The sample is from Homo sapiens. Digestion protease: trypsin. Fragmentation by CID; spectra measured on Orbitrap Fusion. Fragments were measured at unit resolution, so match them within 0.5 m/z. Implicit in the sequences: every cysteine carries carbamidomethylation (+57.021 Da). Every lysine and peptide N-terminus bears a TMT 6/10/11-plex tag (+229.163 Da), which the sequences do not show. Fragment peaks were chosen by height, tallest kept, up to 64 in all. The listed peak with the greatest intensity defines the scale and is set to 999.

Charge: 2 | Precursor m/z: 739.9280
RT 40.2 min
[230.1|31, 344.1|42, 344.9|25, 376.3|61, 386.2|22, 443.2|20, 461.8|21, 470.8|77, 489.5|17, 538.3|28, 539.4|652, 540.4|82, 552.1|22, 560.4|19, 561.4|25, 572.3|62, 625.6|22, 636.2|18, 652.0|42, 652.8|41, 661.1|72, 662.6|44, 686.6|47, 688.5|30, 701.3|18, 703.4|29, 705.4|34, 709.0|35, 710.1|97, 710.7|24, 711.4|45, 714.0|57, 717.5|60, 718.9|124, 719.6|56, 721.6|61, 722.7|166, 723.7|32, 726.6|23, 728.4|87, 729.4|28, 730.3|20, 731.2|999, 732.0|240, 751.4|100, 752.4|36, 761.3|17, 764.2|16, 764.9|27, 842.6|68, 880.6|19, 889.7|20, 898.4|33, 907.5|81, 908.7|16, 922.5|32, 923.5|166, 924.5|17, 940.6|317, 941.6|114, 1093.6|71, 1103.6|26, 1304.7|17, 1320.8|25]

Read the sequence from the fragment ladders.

A precursor at m/z 739.9280 with charge 2+ means a neutral mass of 1477.841 Da.

The y ions, taken from the C-terminus, build up from water plus a proton (19.018):
y1 376.3: +357.3 = K(+229.16)
y2 539.4: +163.1 = Y
y4 751.4: +212.0 = a gap that may be D + P, or L/I + V (this step gives no order)
y5 907.5: +156.1 = R
y? 1093.6: +186.1 = a gap that may be W, or A + D, or E + G, or S + V (this step gives no order)
Gap between the last y ion and the whole peptide (MH+): 385.2 = R with the terminal +229.16

The b ions, taken from the N-terminus, build up from a proton (1.007):
b1 386.2: +385.2 = R with the terminal +229.16
b2 443.2: +57.0 = G
b3 572.3: +129.1 = E
b4 728.4: +156.1 = R
b6 940.6: +212.2 = a gap that may be D + P, or L/I + V (this step gives no order)
b7 1103.6: +163.0 = Y
Last b ion to whole peptide (MH+, less water): 357.2 = K(+229.16)

Reading, N- to C-terminus: RGER[gap 212.2]YK (unresolved stretches are given as masses).

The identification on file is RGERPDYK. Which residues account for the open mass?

212.2 = PD (calculated 212.080)
Whole peptide: calculated 1477.841 Da, measured 1477.841.

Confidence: firm, 99%
Annotated peaks:
  376.3 y1 +K
  539.4 y2 +Y
  751.4 y4 +PD
  907.5 y5 +R
  1093.6 y7 +GE
  386.2 b1 +R
  443.2 b2 +G
  572.3 b3 +E
  728.4 b4 +R
  940.6 b6 +PD
  1103.6 b7 +Y
  711.4 b4-NH3
  922.5 b6-H2O
  923.5 b6-NH3
  731.2 precursor-H2O²⁺
  540.4 y2+i
  729.4 b4+i
  752.4 y4+i
  924.5 b6-NH3+i
  941.6 b6+i